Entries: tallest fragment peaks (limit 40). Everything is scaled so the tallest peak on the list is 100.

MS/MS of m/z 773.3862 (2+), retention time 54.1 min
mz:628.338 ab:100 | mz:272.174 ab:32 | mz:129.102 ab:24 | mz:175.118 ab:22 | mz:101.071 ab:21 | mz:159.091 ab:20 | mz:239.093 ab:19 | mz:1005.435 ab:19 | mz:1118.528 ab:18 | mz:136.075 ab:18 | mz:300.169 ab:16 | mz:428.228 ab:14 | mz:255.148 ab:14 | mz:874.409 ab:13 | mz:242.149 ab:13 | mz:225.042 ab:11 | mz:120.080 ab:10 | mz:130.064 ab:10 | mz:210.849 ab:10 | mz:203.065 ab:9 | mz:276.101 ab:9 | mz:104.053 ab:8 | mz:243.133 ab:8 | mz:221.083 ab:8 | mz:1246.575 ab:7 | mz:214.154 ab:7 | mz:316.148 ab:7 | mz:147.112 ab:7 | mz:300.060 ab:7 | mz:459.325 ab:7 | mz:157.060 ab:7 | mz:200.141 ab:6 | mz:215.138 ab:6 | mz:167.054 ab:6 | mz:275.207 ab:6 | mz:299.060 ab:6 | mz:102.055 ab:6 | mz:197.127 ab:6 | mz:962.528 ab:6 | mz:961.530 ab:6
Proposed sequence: WLQLMMDPQLDR
Reliability: fairly confident, 90%
Not ruled out: none
Molecular formula: C68H108N18O19S2 | Calculated mass: 1544.7480 Da | Cleavages seen: 6 of 11 | Observed mass: 1544.758 Da | Order not fixed by the main ion series: W1-L2, M6-D7, P8-D11
Labelled peaks: y(1) at 175.12, y(5) at 628.34, y(7) at 874.41, y(8) at 1005.44, y(9) at 1118.53, y(10) at 1246.58, b(2) at 300.17, b(3) at 428.23, a(2) at 272.17, int. LQ-CO at 214.15, int. LQ at 242.15, imm(Q) at 101.07, imm(M) at 104.05, imm(W) at 159.09

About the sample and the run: Peptides were generated by digestion with trypsin. Run on Q Exactive HF-X.